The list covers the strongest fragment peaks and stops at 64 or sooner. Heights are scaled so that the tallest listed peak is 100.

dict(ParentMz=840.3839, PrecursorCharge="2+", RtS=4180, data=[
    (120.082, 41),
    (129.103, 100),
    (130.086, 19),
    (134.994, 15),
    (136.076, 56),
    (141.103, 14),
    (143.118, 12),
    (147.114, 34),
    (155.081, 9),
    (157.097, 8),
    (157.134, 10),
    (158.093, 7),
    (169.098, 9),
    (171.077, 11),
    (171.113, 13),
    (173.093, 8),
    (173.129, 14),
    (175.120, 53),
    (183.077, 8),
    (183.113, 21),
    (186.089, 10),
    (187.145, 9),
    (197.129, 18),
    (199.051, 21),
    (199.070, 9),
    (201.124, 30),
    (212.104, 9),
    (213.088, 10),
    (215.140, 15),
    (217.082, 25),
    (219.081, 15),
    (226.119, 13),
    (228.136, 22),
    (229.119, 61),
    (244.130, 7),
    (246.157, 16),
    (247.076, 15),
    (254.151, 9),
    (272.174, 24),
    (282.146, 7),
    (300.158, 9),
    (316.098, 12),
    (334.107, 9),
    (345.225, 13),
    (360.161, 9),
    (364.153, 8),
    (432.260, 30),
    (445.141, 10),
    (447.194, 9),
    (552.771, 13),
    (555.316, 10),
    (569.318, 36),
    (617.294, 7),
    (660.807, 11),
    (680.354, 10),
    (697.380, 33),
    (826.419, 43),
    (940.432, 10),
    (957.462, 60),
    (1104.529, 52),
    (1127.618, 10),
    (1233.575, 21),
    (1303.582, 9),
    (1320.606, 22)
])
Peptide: IDMSEFMEQHSVAR
ID confidence: high
Alternative assignments: nothing close
Chemical formula: C70H110N20O24S2 | Theoretical neutral mass: 1678.7443 Da | Precursor error: +5.3 ppm | Matched intensity: 57% | Cleavages seen: 12 of 13 | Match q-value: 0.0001 | Precursor neutral mass: 1678.753 Da | Order not shown by the fragments: I1-D2
Labelled peaks: 120.082: Imm-F; 143.118: internal VA-CO; 158.093: y1-NH3; 171.113: internal VA; 175.120: y1; 199.070: internal SE-H2O; 201.124: a2; 217.082: internal SE; 219.081: internal MS; 229.119: b2; 246.157: y2; 247.076: internal DM; 316.098: internal DMS-H2O; 334.107: internal DMS; 345.225: y3; 360.161: b3; 364.153: internal SEF; 432.260: y4; 447.194: b4; 552.771: y9^2; 569.318: y5; 617.294: y10^2; 660.807: y11^2; 680.354: y6-NH3; 697.380: y6; 826.419: y7; 940.432: y8-NH3; 957.462: y8; 1104.529: y9; 1233.575: y10; 1303.582: y11-NH3; 1320.606: y11

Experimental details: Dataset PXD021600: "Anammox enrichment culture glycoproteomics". Species listed for the study: Candidatus Kuenenia stuttgartensis and Candidatus Brocadia sapporoensis. The sample: material: enrichment culture biomass. Enzymatic digestion was performed using trypsin. How were the spectra acquired? On Q Exactive, using HCD.